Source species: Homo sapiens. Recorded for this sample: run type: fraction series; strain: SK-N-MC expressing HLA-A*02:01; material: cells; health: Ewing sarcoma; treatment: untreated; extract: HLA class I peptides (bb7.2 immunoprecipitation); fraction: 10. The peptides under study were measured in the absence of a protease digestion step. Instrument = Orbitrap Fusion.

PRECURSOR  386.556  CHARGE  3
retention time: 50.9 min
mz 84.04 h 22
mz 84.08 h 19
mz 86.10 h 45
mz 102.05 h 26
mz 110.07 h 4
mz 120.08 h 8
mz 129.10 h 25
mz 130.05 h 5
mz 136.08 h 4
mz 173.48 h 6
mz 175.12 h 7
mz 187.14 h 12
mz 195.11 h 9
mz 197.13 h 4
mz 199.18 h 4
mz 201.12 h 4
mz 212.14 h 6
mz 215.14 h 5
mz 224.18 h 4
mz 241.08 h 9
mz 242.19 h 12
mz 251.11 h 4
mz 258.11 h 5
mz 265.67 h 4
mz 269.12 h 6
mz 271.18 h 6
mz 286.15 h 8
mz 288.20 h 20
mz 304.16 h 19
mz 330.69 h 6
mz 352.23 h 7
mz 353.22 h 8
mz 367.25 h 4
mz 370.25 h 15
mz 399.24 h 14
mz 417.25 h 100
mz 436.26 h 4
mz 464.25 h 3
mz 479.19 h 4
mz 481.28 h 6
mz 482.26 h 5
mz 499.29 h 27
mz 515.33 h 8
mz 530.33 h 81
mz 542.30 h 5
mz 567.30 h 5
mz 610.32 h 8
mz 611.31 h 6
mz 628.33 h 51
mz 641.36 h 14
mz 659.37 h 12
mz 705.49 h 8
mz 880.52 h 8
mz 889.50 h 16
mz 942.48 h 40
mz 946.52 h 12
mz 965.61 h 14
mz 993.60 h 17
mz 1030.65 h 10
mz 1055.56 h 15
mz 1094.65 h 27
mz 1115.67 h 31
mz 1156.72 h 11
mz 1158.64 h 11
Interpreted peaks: 417.25 y3; 530.33 y4; 628.33 b5; 86.10 imm(L/I); 499.29 b4; 102.05 imm(E); 288.20 y2; 84.08 imm(K-NH3); 370.25 b3; 399.24 y3-H2O; 641.36 y5-H2O; 659.37 y5; 242.19 b2; 610.32 b5-H2O; 353.22 b3-NH3; 286.15 int ER; 352.23 b3-H2O; 481.28 b4-H2O; 271.18 y2-NH3; 482.26 b4-NH3; 258.11 int QE; 265.67 y4++; 224.18 b2-H2O
Likeliest peptide: KLQEELERL (prob. 0.99)
Mods: none
Formula: C50H88N14O17
Matched intensity: 54%
Backbone bonds with an ion: 6 of 8
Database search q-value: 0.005
Protein: RING finger protein unkempt homolog (UNK, Q9C0B0)
Protein positions: 712-720
Protein's organism: Homo sapiens
Measured neutral mass: 1156.646 Da
Residues the ladder does not order: K1-L2, R8-L9